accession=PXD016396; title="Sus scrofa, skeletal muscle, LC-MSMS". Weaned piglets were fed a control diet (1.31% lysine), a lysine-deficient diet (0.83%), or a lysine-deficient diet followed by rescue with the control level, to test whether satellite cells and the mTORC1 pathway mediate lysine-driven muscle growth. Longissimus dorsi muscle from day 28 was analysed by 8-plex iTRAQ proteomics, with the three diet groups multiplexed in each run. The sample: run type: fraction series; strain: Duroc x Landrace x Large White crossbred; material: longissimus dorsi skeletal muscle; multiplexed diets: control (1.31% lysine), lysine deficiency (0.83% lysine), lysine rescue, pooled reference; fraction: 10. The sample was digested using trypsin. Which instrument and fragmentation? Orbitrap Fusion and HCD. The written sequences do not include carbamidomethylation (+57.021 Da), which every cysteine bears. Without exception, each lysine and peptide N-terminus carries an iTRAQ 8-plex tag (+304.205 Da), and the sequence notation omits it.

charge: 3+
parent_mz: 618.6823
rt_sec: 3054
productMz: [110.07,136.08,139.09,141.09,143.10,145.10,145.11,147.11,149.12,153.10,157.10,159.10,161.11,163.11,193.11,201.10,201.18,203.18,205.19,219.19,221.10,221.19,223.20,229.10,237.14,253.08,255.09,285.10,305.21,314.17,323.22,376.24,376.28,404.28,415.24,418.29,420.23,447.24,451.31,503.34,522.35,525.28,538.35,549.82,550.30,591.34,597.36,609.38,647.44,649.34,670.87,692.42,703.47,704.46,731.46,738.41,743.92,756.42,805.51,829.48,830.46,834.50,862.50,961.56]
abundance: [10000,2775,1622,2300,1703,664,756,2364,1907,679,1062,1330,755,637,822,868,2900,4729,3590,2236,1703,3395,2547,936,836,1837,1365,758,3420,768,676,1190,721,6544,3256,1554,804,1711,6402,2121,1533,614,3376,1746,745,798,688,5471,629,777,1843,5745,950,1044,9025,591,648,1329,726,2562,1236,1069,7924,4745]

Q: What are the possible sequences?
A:
* VVDLMVHM(ox)ASK | high, 99%

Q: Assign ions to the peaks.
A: immonium H = 110.07 | int. VH = 237.14 | int. HM(ox) = 285.10 | a1 = 376.28 | b1 = 404.28 | y5-CH4SO 2+ = 415.24 | y5 2+ = 447.24 | y1 = 451.31 | b2 = 503.34 | y2 = 538.35 | b7 2+ = 549.82 | y3 = 609.38 | y4-CH4SO = 692.42 | a4 = 703.47 | b4 = 731.46 | y4-H2O = 738.41 | y4 = 756.42 | y5-CH4SO = 829.48 | a5 = 834.50 | b5 = 862.50 | b6 = 961.56

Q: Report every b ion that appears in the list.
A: b1, b2, b4, b5, b6 and b7.

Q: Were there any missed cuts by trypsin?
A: No, none.

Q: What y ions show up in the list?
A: y1, y2, y3, y4 and y5.

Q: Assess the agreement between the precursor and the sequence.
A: The expected m/z is 618.6861, making the error -6.1 ppm.